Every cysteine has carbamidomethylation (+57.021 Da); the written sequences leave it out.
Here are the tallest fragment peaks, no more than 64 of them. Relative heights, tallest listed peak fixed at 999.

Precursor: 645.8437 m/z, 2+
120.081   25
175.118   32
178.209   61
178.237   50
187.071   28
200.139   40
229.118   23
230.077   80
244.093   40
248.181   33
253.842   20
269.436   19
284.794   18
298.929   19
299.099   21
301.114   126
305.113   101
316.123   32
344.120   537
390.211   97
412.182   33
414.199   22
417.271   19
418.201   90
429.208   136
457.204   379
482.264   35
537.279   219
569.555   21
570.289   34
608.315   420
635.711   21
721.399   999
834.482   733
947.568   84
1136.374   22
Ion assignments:
* 175.118 = y1
* 390.211 = y3
* 537.279 = y4
* 608.315 = y5
* 721.399 = y6
* 834.482 = y7
* 947.568 = y8
* 230.077 = b2
* 344.120 = b3
* 457.204 = b4
* 570.289 = b5
* 316.123 = a3
* 429.208 = a4
* 244.093 = internal-EN
* 120.081 = F immonium
Peptide call: [Carbamyl]-GENLILAFSQR
Confidence: good
Other possibilities: -
Mass error: +0.0 ppm
Share of listed intensity explained: 82%
Bond coverage: 8 of 10
From protein: Eukaryotic translation initiation factor 3 subunit M (LOC113508254, A0A7E5X1G5)
Protein positions: 81-91
Species: Trichoplusia ni

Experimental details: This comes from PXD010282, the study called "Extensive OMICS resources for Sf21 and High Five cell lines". Species in the dataset: Spodoptera frugiperda and Trichoplusia ni. Sample conditions: strain: High Five; material: cells; extract: tryptic peptides, high pH reversed-phase prefractionated; method: MaxQuant Andromeda peak list, HCD FTMS. Digested with trypsin. Charge deconvolution was applied to those fragments whose charge was readable.